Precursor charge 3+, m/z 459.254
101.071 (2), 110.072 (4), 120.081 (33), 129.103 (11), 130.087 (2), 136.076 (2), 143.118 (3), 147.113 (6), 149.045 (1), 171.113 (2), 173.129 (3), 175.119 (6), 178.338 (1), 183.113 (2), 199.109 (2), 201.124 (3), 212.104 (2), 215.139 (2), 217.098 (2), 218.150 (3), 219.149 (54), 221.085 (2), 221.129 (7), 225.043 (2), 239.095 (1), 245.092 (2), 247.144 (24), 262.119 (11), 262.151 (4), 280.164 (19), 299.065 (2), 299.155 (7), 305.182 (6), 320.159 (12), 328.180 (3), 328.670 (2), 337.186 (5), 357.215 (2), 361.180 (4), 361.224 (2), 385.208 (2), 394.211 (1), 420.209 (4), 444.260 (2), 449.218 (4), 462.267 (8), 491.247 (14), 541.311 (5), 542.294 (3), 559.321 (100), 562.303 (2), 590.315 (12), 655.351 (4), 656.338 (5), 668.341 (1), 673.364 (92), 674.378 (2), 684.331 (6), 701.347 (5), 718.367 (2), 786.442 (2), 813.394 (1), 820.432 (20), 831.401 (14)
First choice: IKDLSTQVADSAK - 90%
Matched intensity: 13%; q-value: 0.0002; Protein: Methyl-accepting chemotaxis protein (VC_2161, Q9KQ43); Location: 586-598; Order taken from the database: I1-D3, L4-T6
Explained peaks:
y5+ 491.247
y6+ 590.315
y1-H2O+ 129.103
y3+ 305.182
y1+ 147.113
y7-NH3+ 701.347
y4+ 420.209
y2-NH3+ 201.124
y2+ 218.150
y1-NH3+ 130.087
y7+ 718.367
b7+ 786.442
imm(Q) 101.071
b3+ 357.215
b7-NH3++ 385.208
Probable second peptide in the scan: VFNPTVSR (2+), giving y1+ 175.119, b2+ 247.144, y2+ 262.151, y4+ 462.267, y5+ 559.321, y6+ 673.364, y7+ 820.432

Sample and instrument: Organism(s): Vibrio cholerae O1 biovar El Tor str. N16961. Sample conditions: strain: N16961; material: membrane fraction; fraction: gel band 10. The protein sample was treated with trypsin for digestion. For these measurements the instrument was Orbitrap Fusion Lumos.